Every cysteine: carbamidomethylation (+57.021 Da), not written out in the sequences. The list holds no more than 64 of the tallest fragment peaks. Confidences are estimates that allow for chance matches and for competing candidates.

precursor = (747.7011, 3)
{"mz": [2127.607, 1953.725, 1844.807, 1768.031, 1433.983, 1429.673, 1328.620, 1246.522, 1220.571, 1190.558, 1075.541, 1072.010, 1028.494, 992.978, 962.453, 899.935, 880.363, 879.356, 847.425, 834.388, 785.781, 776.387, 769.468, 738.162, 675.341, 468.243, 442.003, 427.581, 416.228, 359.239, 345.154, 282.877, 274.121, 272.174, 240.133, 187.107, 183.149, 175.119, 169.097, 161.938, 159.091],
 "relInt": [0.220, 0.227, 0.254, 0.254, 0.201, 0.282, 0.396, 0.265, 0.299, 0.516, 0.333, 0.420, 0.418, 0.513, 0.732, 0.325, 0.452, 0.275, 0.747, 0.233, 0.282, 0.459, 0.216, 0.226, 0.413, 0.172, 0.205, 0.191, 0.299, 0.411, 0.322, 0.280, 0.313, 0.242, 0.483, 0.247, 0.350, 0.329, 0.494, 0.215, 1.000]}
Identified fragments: {"175.119": "y1 +R", "359.239": "y3 +LA", "675.341": "y6 +SND", "776.387": "y7 +T", "847.425": "y8 +A", "962.453": "y9 +D", "1075.541": "y10 +I", "1190.558": "y11 +D", "187.107": "b2 +VS", "834.388": "y15-NH3++", "169.097": "b2-H2O", "240.133": "b3-H2O", "345.154": "int(SAW)", "159.091": "imm. W"}
Sequence: VSAWLQQTHDIDATSNDLAR
Confidence: 0.90
Lower-ranked matches: none in contention
Modifications: none | Chemical formula: C95H149N29O34 | Precursor mass error: -0.3 ppm | Intensity explained: 46% | Bond coverage: 9 of 19 | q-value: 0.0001 | Protein match: Oxysterol-binding protein (LOC115575913, A0A671TXE6) | Position in protein: 248-267 | Protein's organism: Sparus aurata | Measured neutral mass: 2240.081 Da | Order not shown by the fragments: V1-S2, A3-H9, S15-D17, L18-A19

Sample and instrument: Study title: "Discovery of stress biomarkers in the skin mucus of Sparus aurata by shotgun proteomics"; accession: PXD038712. The sample was obtained from Sparus aurata. Recorded for this sample: material: skin mucus; treatment: hypoxia. Cleaved with trypsin. The measurements were made on Q Exactive.